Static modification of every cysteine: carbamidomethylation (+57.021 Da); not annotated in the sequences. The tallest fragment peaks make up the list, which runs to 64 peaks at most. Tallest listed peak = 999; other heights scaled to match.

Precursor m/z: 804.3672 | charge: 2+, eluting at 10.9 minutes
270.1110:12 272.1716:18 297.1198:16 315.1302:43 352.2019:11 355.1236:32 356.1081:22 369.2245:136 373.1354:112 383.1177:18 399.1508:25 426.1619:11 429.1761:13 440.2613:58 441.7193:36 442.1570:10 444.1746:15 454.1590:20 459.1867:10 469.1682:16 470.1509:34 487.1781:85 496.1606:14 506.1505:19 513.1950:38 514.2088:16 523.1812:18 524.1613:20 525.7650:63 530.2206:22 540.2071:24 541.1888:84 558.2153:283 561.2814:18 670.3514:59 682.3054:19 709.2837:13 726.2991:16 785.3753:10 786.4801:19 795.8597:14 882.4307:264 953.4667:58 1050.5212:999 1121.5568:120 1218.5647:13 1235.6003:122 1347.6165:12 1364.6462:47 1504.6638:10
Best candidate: NEENAPAPDTEAPPR (confidence 99%)
Matched intensity: 91%
Cleavages seen: 11 of 14
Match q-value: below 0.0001
Organism: Myxococcus xanthus
Neutral mass: 1606.720 Da
Order not shown by the fragments: N1-E2, T10-E11, P14-R15
Assignments: 272.1716 (y_2), 297.1198 (internal-ENA-18), 315.1302 (internal-ENA), 352.2019 (y_3-17), 355.1236 (b_3-18), 356.1081 (b_3-17), 369.2245 (y_3), 373.1354 (b_3), 440.2613 (y_4), 441.7193 (y_8^2+), 444.1746 (internal-EENA), 459.1867 (a_4), 469.1682 (b_4-18), 470.1509 (b_4-17), 487.1781 (b_4), 525.7650 (y_10^2+), 530.2206 (a_5), 540.2071 (b_5-18), 541.1888 (b_5-17), 558.2153 (b_5), 561.2814 (y_11^2+), 670.3514 (y_6), 709.2837 (b_7-17), 726.2991 (b_7), 785.3753 (y_7), 795.8597 (p-17^2+), 882.4307 (y_8), 953.4667 (y_9), 1050.5212 (y_10), 1121.5568 (y_11), 1218.5647 (y_12-17), 1235.6003 (y_12), 1347.6165 (y_13-17), 1364.6462 (y_13)

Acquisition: Organism of origin: Myxococcus xanthus. The sample: material: cells; treatment: biotin 100 µM and cephalexin 35 µg/ml; time: 4 h; medium: 1% CTT liquid medium; extract: streptavidin enrichment of biotinylated proteins, on-bead tryptic digest. The digesting enzyme was trypsin. Acquisition: HCD on Orbitrap Exploris 480.